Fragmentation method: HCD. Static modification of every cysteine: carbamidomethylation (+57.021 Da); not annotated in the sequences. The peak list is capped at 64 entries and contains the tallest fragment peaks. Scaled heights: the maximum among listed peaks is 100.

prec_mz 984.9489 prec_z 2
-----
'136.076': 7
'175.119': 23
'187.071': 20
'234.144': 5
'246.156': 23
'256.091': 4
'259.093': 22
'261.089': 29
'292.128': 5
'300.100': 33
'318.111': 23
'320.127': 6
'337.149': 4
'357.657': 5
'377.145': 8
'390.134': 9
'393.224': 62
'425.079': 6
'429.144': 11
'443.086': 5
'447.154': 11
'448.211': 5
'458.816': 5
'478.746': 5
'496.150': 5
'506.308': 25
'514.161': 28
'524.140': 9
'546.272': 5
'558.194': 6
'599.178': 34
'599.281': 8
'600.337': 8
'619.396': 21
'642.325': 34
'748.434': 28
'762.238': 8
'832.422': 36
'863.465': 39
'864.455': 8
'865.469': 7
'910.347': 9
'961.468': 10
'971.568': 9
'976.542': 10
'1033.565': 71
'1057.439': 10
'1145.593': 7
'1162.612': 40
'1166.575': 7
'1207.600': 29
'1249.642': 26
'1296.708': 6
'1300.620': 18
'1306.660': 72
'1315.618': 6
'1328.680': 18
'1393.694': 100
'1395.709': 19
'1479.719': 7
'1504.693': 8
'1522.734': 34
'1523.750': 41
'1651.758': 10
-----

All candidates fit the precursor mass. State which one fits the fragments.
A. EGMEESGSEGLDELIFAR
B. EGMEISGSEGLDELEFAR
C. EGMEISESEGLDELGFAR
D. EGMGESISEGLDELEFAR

A.

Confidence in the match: 0.99
Matched peaks:
y1	175.119
b2	187.071
y2	246.156
int EE	259.093
int ME	261.089
b3-H2O	300.100
b3	318.111
int MEE	390.134
y3	393.224
b4-H2O	429.144
b4	447.154
y4	506.308
y5	619.396
y6	748.434
y7	863.465
y8	976.542
y9	1033.565
y10-NH3	1145.593
y10	1162.612
y11	1249.642
y12	1306.660
y13	1393.694
y14	1522.734
y14 13C	1523.750